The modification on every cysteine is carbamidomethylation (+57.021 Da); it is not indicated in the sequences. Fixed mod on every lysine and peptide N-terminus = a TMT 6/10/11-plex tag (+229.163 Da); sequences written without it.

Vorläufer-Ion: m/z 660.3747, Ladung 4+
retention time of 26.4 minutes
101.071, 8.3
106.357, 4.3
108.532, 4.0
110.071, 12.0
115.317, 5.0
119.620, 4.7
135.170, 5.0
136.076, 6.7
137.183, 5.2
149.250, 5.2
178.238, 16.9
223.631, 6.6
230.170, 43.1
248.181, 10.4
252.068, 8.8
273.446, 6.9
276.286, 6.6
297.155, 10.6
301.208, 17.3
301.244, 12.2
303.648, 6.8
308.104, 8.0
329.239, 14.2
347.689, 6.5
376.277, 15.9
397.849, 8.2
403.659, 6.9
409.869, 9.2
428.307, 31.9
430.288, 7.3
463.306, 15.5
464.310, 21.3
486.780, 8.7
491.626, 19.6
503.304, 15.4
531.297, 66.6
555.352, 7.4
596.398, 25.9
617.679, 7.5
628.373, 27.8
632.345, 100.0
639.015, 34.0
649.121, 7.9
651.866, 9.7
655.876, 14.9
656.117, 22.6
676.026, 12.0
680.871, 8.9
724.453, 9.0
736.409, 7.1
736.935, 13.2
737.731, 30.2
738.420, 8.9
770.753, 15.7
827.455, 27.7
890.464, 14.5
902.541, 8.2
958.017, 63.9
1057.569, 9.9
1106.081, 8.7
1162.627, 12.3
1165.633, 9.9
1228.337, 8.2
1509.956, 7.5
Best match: VVPAQPSEEGPARKDENK, 0.90
Calculated monoisotopic mass: 2637.4695 Da
Explained intensity: 41%
Backbone bonds with an ion: 7 of 17
Source protein: RRM domain-containing protein (EIF4B, A0ABI8AMC7)
Position in protein: 517-534
Organism: Felis catus
Neutral mass: 2637.470 Da
Fragment annotation: y13(2+) at 958.02 | tag ion at 230.17 | y13(3+) at 639.02 | b2 at 428.31 | y16(3+) at 737.73 | b4 at 596.40 | p-17(4+) at 656.12 | y9(3+) at 491.63 | y1 at 376.28 | y17(3+) at 770.75 | p-18(4+) at 655.88 | b1 at 329.24 | y9(2+) at 736.94 | a1 at 301.24 | internal-PAQ at 297.16 | y15(2+) at 1057.57 | b5 at 724.45 | y16(2+) at 1106.08 | Imm-Q at 101.07

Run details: The sample under study is from Felis catus. Digest: trypsin. The measurements were made on Orbitrap Fusion Lumos.